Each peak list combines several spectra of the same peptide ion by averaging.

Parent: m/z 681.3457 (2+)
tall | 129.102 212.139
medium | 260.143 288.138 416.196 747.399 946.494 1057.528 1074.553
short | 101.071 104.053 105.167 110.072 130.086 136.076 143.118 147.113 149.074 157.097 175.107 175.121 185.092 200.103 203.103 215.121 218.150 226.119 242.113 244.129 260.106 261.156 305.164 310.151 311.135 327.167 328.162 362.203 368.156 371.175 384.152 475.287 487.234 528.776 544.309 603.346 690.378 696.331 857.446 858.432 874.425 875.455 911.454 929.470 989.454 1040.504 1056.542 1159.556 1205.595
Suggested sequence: (cam)-VMQAQGSQLTNK
Probability correct: 0.95
Other candidates: VM(cam)QAQGSQLTNK (confidence 0.05)
Positional isomers that this scan does not fully resolve.
Modified residues: carbamidomethylation on the N-terminus | Matched intensity: 70% | Bonds covered: 11 of 11 | Organism: Escherichia coli
Identified fragments (top candidate): {"129.102": "a1", "260.143": "a2", "946.494": "y9", "1074.553": "y10", "747.399": "y7", "1057.528": "y10-NH3", "288.138": "b2", "416.196": "b3", "362.203": "y3", "875.455": "y8", "1205.595": "y11", "858.432": "y8-NH3", "261.156": "y2", "130.086": "y1-NH3", "147.113": "y1", "475.287": "y4", "528.776": "y10-H2O++", "487.234": "b4", "101.071": "immonium Q", "1056.542": "y10-H2O", "104.053": "immonium M", "690.378": "y6", "260.106": "MQ internal", "603.346": "y5", "200.103": "QA internal", "328.162": "QAQ internal", "929.470": "y9-NH3", "857.446": "y8-H2O", "157.097": "b1", "244.129": "y2-NH3"}

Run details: The sample is from Escherichia coli. Fragmentation used: HCD.